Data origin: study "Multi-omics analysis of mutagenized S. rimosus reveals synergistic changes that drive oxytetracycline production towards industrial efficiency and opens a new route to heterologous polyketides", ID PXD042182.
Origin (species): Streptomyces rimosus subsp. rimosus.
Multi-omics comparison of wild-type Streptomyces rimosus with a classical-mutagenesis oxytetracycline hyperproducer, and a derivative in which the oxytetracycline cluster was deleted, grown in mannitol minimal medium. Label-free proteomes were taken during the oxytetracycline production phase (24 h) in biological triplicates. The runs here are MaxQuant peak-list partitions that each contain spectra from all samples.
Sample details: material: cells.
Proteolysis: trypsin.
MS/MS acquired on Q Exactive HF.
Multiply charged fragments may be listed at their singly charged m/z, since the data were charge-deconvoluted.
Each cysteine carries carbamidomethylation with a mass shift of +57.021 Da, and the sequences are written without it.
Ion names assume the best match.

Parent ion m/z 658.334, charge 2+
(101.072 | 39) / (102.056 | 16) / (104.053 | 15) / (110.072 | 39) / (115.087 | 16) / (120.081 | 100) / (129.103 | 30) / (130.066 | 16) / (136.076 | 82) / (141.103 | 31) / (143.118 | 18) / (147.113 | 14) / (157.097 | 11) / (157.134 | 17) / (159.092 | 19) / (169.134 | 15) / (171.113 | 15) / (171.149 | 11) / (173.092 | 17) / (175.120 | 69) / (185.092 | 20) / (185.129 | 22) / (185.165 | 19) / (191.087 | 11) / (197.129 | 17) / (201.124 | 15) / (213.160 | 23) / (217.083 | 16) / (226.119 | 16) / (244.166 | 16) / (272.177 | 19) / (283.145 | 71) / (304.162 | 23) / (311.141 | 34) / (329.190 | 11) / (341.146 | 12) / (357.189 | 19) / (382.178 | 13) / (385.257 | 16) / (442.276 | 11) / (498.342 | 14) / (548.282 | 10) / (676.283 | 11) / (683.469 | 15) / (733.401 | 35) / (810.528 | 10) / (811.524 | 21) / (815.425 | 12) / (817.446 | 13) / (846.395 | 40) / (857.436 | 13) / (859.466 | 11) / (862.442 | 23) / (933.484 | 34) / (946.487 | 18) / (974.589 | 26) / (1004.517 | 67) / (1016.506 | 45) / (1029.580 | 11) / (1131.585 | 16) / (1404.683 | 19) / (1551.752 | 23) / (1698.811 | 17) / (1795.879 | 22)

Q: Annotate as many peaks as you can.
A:
imm(E) 102.06
imm(W) 159.09
y1 175.12
a2 272.18
y2 304.16
b3 357.19
y6 676.28
y8 846.40
y10 1016.51

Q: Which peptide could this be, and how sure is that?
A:
* IWGIGLAADDER [probable]